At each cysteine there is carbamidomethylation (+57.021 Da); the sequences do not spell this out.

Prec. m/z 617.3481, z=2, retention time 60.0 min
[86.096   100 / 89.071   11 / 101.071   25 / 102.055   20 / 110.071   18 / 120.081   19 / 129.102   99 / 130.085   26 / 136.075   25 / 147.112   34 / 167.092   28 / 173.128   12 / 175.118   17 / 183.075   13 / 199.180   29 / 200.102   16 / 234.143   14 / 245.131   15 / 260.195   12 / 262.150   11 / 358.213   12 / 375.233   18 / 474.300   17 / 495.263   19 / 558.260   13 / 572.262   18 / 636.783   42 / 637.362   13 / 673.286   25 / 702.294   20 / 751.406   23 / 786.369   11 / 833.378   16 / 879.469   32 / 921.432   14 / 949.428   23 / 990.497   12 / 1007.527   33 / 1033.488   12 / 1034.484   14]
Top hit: ILQQNYVISR
ID confidence: 90%
Mods: none
Chemical formula: C55H92N16O16
Calculated monoisotopic mass: 1232.6877 Da
Share of listed intensity explained: 40%
Cleavages seen: 8 of 9
Stretches of unproven order: none
Marked peaks:
[86.096   100 imm L/I / 89.071   11 ? / 101.071   25 imm Q / 102.055   20 ? / 110.071   18 ? / 120.081   19 ? / 129.102   99 ? / 130.085   26 ? / 136.075   25 imm Y / 147.112   34 ? / 167.092   28 ? / 173.128   12 ? / 175.118   17 y1+ / 183.075   13 ? / 199.180   29 a2+ / 200.102   16 ? / 234.143   14 ? / 245.131   15 ? / 260.195   12 ? / 262.150   11 y2+ / 358.213   12 ? / 375.233   18 y3+ / 474.300   17 y4+ / 495.263   19 y8-H2O++ / 558.260   13 ? / 572.262   18 ? / 636.783   42 ? / 637.362   13 y5+ / 673.286   25 ? / 702.294   20 ? / 751.406   23 y6+ / 786.369   11 ? / 833.378   16 ? / 879.469   32 y7+ / 921.432   14 ? / 949.428   23 ? / 990.497   12 y8-NH3+ / 1007.527   33 y8+ / 1033.488   12 ? / 1034.484   14 ?]

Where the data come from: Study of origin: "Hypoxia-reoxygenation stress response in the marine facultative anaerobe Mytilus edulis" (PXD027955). The biological material was derived from Mytilus edulis. The study tests how isolated mitochondria of the blue mussel respond to acute hypoxia-reoxygenation stress (10 min anoxia then 15 min reoxygenation) compared with normoxic controls. Enriched mitochondrial phosphoproteins were analysed by label-free LC-MS/MS in five biological replicates per condition. The sample: material: digestive gland mitochondria; extract: phosphoprotein enrichment; treatment: normoxic control. Proteins were digested with trypsin. Recorded on Q Exactive.